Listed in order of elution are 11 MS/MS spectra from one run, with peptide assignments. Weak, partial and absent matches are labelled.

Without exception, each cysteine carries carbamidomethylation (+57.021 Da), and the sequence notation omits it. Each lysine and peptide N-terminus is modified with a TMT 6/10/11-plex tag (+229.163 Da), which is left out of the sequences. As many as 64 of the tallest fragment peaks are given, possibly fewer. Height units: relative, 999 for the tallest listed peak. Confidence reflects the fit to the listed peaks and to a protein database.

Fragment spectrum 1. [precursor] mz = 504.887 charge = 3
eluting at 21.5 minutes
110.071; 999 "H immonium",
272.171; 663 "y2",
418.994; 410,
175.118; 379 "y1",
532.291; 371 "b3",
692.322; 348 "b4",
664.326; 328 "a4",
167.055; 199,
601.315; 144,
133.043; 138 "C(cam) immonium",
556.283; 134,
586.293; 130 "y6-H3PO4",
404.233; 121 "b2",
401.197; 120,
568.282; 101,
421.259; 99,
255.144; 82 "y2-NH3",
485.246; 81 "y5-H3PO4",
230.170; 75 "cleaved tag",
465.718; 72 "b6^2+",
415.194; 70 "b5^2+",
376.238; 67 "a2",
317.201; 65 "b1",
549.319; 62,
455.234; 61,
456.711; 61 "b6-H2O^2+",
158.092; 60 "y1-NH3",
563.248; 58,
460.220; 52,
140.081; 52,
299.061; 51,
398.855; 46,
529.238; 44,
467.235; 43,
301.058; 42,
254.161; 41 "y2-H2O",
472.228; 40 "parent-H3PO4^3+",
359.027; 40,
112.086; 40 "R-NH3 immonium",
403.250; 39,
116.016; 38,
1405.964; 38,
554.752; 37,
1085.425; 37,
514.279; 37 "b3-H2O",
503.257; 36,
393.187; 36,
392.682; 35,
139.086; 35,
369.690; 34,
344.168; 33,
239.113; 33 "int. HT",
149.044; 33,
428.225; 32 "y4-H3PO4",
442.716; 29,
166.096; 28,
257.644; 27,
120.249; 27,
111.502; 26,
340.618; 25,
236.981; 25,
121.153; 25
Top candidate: SSQCHTGSS(+79.97)PR
Confidence: 85%
Lower-ranked matches: SSQCHT(+79.97)GSSPR (10%); SSQCHTGS(+79.97)SPR (5%)
The peaks do not settle the modification site.
Theoretical neutral mass: 1511.6391 Da; Bond coverage: 8 of 10; Protein match: NF-kappa-B-repressing factor (NKRF, O15226); Species: Homo sapiens

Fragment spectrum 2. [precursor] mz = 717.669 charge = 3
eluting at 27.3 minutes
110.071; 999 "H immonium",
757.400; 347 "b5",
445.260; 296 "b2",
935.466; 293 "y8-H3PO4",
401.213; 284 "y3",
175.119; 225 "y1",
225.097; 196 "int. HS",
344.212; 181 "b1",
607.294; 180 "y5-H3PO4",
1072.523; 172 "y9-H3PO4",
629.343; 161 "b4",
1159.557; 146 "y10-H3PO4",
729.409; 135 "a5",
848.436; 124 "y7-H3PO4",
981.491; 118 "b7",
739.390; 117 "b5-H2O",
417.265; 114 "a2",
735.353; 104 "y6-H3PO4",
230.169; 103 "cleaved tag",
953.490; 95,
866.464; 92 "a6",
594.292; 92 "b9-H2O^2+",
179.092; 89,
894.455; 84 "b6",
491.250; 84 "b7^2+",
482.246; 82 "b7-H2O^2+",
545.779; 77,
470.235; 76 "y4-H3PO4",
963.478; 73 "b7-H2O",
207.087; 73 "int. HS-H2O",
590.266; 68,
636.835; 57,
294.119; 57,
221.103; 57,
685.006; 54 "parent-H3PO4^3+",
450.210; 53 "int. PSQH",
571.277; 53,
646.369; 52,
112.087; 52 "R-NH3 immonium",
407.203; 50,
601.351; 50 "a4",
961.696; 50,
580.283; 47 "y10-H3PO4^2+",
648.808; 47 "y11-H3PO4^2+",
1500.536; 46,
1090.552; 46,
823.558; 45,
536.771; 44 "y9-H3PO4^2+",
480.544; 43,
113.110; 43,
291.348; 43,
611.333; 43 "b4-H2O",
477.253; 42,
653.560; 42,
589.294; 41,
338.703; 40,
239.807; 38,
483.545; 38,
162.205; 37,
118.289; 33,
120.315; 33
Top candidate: NTPSQHSHSIQHS(+79.97)PER
Confidence: 99%
Theoretical neutral mass: 2149.9857 Da; Bond coverage: 8 of 15; Protein match: Bcl-2-associated transcription factor 1 (BCLAF1, Q9NYF8); Species: Homo sapiens

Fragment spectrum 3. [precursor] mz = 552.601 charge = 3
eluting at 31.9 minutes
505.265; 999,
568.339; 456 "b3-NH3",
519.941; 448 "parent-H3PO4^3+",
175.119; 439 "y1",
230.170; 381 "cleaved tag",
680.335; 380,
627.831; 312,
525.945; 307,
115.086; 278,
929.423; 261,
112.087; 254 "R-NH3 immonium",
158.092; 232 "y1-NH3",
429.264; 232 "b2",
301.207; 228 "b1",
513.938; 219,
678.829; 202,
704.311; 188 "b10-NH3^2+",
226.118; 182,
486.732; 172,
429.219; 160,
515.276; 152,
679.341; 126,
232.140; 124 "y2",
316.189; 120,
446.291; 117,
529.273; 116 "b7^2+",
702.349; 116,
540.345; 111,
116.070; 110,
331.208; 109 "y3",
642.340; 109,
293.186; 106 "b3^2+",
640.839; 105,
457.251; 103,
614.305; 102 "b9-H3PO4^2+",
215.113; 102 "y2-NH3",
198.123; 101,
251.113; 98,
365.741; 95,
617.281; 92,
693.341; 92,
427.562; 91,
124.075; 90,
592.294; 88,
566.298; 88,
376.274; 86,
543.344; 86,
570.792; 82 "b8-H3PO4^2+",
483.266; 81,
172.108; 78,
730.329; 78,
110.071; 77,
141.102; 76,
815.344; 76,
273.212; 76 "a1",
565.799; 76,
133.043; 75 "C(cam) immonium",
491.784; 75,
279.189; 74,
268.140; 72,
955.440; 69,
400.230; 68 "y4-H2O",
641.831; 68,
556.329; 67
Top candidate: AQRPQSCT(+79.97)SVGR
Confidence: 50%
Lower-ranked matches: AQRPQSCTS(+79.97)VGR (45%); AQRPQS(+79.97)CTSVGR (5%)
The peaks do not settle the modification site.
Protein match: G2 and S phase-expressed protein 1 (GTSE1, Q9NYZ3); Species: Homo sapiens

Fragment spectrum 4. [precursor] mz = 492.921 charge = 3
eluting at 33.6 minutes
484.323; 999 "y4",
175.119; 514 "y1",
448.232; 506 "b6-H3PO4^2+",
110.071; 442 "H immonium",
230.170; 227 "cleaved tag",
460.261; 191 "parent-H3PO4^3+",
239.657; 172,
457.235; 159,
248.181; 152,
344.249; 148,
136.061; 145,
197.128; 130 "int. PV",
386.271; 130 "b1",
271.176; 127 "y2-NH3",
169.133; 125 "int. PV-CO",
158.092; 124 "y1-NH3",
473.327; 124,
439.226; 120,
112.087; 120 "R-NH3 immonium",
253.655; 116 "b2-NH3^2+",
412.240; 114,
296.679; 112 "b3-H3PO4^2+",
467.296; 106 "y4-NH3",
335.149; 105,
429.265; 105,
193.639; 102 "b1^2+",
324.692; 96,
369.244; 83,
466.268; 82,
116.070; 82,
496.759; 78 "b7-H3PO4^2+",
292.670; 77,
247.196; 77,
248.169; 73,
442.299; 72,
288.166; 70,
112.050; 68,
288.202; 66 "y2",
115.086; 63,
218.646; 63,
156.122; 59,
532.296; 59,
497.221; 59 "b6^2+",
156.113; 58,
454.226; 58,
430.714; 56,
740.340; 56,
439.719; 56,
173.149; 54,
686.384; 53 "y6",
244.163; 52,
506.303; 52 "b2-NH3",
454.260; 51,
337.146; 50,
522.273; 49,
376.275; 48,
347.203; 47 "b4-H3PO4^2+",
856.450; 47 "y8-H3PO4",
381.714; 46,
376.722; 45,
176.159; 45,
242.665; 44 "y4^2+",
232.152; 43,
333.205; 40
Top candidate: RHS(+79.97)TSDPVLR
Confidence: 85%
Lower-ranked matches: RHST(+79.97)SDPVLR (10%)
The peaks do not settle the modification site.
Theoretical neutral mass: 1475.7449 Da; Bond coverage: 5 of 9; Protein match: Isoform 2 of Protein tyrosine phosphatase domain-containing protein 1 (PTPDC1, A2A3K4-2); Species: Homo sapiens

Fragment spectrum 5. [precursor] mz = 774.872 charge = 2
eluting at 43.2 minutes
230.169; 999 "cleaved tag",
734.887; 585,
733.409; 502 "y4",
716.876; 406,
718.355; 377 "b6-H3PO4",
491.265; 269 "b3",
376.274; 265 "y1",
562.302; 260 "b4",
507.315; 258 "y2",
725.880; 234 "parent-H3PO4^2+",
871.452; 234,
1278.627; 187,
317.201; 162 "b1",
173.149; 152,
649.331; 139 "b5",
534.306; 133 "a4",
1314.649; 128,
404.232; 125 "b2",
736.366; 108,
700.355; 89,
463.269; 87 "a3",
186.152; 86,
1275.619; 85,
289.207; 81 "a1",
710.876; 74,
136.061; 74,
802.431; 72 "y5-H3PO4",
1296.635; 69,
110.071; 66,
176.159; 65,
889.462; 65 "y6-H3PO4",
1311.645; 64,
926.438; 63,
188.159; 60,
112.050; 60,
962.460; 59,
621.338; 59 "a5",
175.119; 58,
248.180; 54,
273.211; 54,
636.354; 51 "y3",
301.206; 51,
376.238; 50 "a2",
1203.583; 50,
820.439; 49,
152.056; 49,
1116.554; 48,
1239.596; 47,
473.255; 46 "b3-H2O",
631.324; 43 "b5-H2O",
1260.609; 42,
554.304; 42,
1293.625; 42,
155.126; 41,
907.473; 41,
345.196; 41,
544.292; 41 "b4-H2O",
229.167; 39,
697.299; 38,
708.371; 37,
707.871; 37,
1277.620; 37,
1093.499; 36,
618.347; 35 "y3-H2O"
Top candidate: SSSASS(+79.97)PEMK
Confidence: 95%
Lower-ranked matches: SSSAS(+79.97)SPEMK (5%)
The peaks do not settle the modification site.
Theoretical neutral mass: 1547.7308 Da; Bond coverage: 9 of 9; Protein match: Serine/arginine repetitive matrix protein 2 (SRRM2, Q9UQ35); Species: Homo sapiens

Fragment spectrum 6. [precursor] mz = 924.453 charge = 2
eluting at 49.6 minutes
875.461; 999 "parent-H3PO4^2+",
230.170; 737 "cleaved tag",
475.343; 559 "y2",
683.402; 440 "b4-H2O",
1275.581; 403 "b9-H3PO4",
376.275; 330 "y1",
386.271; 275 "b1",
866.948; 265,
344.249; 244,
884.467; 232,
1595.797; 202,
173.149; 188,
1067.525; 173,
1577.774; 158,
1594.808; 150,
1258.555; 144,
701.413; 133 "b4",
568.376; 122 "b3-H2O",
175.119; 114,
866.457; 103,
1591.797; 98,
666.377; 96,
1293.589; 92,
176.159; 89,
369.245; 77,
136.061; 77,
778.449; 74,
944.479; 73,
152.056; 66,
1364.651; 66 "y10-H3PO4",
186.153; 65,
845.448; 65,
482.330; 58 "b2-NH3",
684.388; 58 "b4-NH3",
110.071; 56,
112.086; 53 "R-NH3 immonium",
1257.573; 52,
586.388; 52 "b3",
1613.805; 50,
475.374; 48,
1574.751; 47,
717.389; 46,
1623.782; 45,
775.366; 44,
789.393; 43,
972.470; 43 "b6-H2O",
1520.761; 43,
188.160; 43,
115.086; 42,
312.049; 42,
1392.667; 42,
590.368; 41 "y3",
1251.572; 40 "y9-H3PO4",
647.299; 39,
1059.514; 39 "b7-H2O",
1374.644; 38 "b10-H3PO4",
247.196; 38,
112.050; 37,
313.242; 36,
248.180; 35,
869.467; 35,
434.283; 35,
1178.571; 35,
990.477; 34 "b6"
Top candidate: RLSDCEST(+79.97)DVK
Confidence: 45%
Lower-ranked matches: RLSDCES(+79.97)TDVK (40%); RLS(+79.97)DCESTDVK (15%)
The peaks do not settle the modification site.
Protein match: Probable helicase senataxin (SETX, Q7Z333); Species: Homo sapiens

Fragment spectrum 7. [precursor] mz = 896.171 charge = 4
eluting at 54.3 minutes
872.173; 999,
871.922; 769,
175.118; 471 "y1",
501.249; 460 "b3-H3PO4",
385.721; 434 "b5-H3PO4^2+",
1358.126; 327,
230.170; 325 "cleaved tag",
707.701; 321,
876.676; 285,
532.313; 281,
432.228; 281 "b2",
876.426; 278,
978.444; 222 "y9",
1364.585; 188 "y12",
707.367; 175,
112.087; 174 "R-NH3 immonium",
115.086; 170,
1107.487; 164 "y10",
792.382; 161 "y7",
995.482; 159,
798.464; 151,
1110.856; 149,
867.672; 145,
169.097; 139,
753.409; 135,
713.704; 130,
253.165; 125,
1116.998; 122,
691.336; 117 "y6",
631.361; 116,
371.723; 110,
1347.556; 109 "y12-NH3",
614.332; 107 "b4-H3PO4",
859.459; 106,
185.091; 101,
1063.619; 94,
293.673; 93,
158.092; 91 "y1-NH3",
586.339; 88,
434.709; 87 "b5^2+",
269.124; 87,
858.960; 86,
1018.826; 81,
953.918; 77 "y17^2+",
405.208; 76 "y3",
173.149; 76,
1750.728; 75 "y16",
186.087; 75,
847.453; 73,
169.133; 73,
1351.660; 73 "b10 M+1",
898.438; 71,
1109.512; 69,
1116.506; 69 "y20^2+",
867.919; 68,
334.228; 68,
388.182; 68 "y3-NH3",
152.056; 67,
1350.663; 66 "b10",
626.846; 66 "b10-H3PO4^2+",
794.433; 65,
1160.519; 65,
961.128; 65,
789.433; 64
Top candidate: SDS(+79.97)IRPALNSPVERPSSDQEEGETSAQTER
Confidence: 85%
Theoretical neutral mass: 3580.6481 Da; Bond coverage: 12 of 29; Protein match: E3 ubiquitin-protein ligase AMFR (AMFR, Q9UKV5); Species: Homo sapiens

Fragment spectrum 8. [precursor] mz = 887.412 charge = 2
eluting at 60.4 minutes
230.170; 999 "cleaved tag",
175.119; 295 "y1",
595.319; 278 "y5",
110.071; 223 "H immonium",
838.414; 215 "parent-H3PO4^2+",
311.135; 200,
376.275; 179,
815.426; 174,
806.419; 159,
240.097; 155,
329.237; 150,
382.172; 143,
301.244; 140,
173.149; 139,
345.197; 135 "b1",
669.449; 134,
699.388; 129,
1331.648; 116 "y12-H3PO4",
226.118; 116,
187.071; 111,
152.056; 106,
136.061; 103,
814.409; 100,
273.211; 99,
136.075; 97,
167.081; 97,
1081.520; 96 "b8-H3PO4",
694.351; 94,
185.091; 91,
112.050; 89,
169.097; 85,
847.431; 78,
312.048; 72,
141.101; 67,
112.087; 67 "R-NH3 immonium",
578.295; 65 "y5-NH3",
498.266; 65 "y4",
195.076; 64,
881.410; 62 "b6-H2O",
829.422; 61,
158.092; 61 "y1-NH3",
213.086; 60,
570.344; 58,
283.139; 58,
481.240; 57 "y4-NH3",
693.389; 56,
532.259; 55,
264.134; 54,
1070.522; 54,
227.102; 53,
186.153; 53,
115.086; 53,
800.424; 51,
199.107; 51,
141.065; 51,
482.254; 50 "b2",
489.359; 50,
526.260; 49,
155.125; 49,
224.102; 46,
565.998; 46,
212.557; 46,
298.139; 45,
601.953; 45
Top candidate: DHGSWSLS(+79.97)PPPER
Confidence: 45%
Lower-ranked matches: DHGS(+79.97)WSLSPPPER (25%); DHGSWS(+79.97)LSPPPER (20%)
The peaks do not settle the modification site.
Protein match: Serine/threonine-protein kinase 11-interacting protein (STK11IP, Q8N1F8); Species: Homo sapiens

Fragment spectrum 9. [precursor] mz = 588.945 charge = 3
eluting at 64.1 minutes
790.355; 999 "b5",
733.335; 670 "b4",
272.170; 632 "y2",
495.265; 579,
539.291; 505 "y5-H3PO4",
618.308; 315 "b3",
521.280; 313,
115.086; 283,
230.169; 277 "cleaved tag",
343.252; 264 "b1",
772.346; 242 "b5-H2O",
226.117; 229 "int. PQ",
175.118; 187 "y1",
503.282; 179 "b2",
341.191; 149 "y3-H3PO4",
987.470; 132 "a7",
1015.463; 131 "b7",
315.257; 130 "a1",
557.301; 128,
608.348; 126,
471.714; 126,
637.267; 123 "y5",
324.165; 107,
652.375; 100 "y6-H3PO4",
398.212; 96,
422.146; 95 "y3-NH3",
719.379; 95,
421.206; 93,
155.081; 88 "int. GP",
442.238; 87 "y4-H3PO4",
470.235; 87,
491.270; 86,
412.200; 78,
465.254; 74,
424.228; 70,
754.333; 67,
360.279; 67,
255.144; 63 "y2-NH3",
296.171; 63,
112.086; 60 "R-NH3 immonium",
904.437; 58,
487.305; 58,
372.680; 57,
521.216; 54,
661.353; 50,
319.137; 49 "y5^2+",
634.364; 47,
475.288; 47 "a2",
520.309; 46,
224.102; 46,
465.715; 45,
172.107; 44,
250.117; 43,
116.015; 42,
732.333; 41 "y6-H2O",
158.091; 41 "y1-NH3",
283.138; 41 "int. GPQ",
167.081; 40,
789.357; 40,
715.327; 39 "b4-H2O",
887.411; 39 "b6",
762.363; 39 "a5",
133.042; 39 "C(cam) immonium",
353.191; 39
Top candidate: LCDDGPQLPTS(+79.97)PR
Confidence: 98%
Theoretical neutral mass: 1763.8116 Da; Bond coverage: 10 of 12; Protein match: Vinexin (SORBS3, O60504); Species: Homo sapiens

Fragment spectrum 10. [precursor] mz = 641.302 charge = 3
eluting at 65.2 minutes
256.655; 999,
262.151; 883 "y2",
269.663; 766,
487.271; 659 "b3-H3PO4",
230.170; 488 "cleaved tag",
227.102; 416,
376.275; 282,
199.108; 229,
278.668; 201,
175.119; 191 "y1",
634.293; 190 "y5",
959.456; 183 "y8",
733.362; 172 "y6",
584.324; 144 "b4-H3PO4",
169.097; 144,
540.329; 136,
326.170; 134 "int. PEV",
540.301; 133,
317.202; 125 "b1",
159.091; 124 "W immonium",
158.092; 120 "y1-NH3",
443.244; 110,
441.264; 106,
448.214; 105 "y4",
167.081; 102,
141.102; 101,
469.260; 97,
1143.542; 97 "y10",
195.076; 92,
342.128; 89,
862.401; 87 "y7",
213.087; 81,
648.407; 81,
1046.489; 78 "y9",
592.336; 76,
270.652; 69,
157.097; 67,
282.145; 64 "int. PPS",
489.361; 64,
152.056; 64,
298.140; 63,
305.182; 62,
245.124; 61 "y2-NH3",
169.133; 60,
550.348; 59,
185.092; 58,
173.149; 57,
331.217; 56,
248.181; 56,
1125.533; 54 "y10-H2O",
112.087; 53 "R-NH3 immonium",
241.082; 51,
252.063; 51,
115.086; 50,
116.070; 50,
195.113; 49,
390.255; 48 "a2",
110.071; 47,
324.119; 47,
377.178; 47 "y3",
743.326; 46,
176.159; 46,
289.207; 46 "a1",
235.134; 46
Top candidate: STS(+79.97)PPPSPEVWADSR
Confidence: 85%
Lower-ranked matches: ST(+79.97)SPPPSPEVWADSR (15%)
The peaks do not settle the modification site.
Theoretical neutral mass: 1920.8822 Da; Bond coverage: 11 of 14; Protein match: Dematin (DMTN, Q08495); Species: Homo sapiens

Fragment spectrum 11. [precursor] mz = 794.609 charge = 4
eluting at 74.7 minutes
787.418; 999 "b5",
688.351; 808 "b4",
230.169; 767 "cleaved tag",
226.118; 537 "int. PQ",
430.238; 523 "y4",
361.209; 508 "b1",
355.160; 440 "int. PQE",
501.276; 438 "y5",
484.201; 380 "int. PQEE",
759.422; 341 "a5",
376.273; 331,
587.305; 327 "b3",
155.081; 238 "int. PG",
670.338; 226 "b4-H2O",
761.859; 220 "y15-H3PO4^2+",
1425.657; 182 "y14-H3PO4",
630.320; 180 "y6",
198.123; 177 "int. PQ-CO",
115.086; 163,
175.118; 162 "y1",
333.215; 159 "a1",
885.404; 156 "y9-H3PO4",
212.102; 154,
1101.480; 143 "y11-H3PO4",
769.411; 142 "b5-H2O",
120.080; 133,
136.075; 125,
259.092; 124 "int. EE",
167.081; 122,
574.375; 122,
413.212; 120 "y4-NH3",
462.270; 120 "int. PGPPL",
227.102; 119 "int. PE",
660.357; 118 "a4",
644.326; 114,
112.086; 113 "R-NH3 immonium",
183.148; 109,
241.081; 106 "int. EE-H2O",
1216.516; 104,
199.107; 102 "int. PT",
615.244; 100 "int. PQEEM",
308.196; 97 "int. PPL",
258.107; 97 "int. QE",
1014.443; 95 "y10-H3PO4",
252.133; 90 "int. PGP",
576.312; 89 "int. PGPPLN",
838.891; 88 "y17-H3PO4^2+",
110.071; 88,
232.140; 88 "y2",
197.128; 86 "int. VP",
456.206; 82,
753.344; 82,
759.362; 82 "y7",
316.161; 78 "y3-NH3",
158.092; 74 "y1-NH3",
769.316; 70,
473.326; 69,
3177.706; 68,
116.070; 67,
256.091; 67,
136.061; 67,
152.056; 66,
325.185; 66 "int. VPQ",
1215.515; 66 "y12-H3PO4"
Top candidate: MPETVPQEEMPGPPLNSES(+79.97)GEEAPTGR
Confidence: 98%
Theoretical neutral mass: 3174.4090 Da; Bond coverage: 10 of 26; Protein match: DNA-directed RNA polymerase I subunit RPA34 (POLR1G, O15446); Species: Homo sapiens

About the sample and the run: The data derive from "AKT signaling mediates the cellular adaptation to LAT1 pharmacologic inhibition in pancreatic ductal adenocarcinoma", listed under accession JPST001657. Source organism: Homo sapiens. The study asks how pancreatic cancer cells adapt to pharmacologic inhibition of the amino acid transporter LAT1. MIA PaCa-2 cells were treated with the LAT1 inhibitor JPH203, and a second experiment combined it with the AKT inhibitor MK-2206. Each experiment is one TMT-multiplexed set: the phosphoproteomics set was enriched by IMAC and run as several fractions, and the combination set was run as two runs. Digested with trypsin. Mass spectrometer: Q Exactive.